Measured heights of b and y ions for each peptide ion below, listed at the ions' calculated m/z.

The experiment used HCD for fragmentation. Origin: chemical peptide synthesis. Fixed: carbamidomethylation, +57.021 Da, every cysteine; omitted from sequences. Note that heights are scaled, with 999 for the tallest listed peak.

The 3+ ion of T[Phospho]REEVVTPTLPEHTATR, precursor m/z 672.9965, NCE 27
175.119(30) (y1)|293.159(30) (y5(2+))|406.206(579) (y7(2+))|448.251(30) (y4)|462.749(110) (y8(2+))|561.799(270) (y10(2+))|585.310(80) (y5)|612.323(90) (y11(2+))|695.276(30) (b5)|714.353(70) (y6)
794.344(80) (b6)|811.406(999) (y7)|895.392(70) (b7)|921.935(30) (b16(2+))|924.490(90) (y8)|1025.537(60) (y9)|1093.493(60) (b9)|1122.590(150) (y10)|1206.577(20) (b10)

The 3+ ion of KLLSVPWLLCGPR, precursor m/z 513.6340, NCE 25
175.119(10) (y1)|245.116(70) (y4(2+))|272.172(40) (y2)|301.658(250) (y5(2+))|319.715(30) (b6(2+))|329.193(280) (y3)|355.270(30) (b3)|358.200(90) (y6(2+))|412.755(100) (b7(2+))|442.302(30) (b4)
469.297(70) (b8(2+))|489.224(849) (y4)|499.766(350) (y8(2+))|525.839(30) (b9(2+))|541.371(450) (b5)|602.308(999) (y5)|638.424(160) (b6)|715.392(430) (y6)|824.503(599) (b7)|901.471(110) (y7)
937.587(340) (b8)|998.524(40) (y8)|1050.671(50) (b9)

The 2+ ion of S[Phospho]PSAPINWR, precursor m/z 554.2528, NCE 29
175.119(100) (y1)|265.058(90) (b2)|343.193(160) (y5(2+))|352.090(30) (b3)|361.198(20) (y2)|378.711(50) (y6(2+))|470.754(50) (y8(2+))|475.241(70) (y3)|588.325(50) (y4)|685.378(999) (y5)
756.415(420) (y6)|843.447(100) (y7)|940.500(10) (y8)

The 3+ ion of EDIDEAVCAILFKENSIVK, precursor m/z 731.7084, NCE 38
147.113(200) (y1)|245.077(999) (b2)|246.181(230) (y2)|358.161(60) (b3)|359.265(30) (y3)|446.297(60) (y4)|473.188(40) (b4)|482.777(20) (y8(2+))|560.340(110) (y5)|595.861(40) (y10(2+))
631.379(20) (y11(2+))|689.383(170) (y6)|711.395(150) (y12(2+))|760.929(70) (y13(2+))|796.447(40) (y14(2+))|817.478(220) (y7)|860.969(30) (y15(2+))|918.482(20) (y16(2+))|964.546(340) (y8)|1077.630(370) (y9)
1190.714(140) (y10)|1261.751(130) (y11)|1421.782(110) (y12)

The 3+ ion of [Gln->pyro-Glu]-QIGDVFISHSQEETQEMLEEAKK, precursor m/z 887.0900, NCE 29
147.113(90) (y1)|225.123(160) (b2)|275.208(110) (y2)|282.145(60) (b3)|346.245(130) (y3)|397.172(999) (b4)|424.731(20) (y7(2+))|475.287(130) (y4)|489.252(20) (y8(2+))|496.240(519) (b5)
553.282(50) (y9(2+))|598.291(10) (b11(2+))|603.805(70) (y10(2+))|604.330(200) (y5)|643.309(200) (b6)|662.812(40) (b12(2+))|668.327(20) (y11(2+))|717.414(170) (y6)|732.848(10) (y12(2+))|756.393(40) (b7)
777.857(30) (b14(2+))|840.393(40) (y14(2+))|848.455(230) (y7)|906.408(50) (b16(2+))|908.923(100) (y15(2+))|952.439(230) (y16(2+))|977.497(230) (y8)|980.484(30) (b9)|1008.981(170) (y17(2+))|1067.516(30) (b10)
1082.515(280) (y18(2+))|1105.556(100) (y9)|1132.049(50) (y19(2+))|1189.563(10) (y20(2+))|1195.574(60) (b11)|1206.604(100) (y10)|1218.073(20) (y21(2+))|1324.617(80) (b12)|1335.646(50) (y11)|1453.659(70) (b13)
1464.689(30) (y12)|1554.707(20) (b14)|1592.747(10) (y13)|1679.779(30) (y14)|1682.766(10) (b15)

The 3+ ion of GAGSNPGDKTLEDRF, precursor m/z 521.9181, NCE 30
129.066(179) (b2)|166.086(77) (y1)|186.087(51) (b3)|322.187(51) (y2)|437.214(77) (y3)|540.770(51) (y9(2+))|566.257(102) (y4)|589.296(692) (y10(2+))|646.318(128) (y11(2+))|679.341(51) (y5)
689.833(102) (y12(2+))|718.344(999) (y13(2+))|780.389(102) (y6)|908.484(26) (y7)|1080.532(26) (y9)|1177.585(51) (y10)

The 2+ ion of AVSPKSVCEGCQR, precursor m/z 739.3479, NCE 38
171.113(270) (b2)|175.119(90) (y1)|258.145(70) (b3)|303.178(30) (y2)|463.208(10) (y3)|520.230(250) (y4)|562.253(180) (y9(2+))|570.325(20) (b6)|610.779(280) (y10(2+))|649.272(110) (y5)
654.295(120) (y11(2+))|809.303(450) (y6)|908.371(320) (y7)|995.403(999) (y8)|1123.498(240) (y9)|1220.551(300) (y10)|1307.583(120) (y11)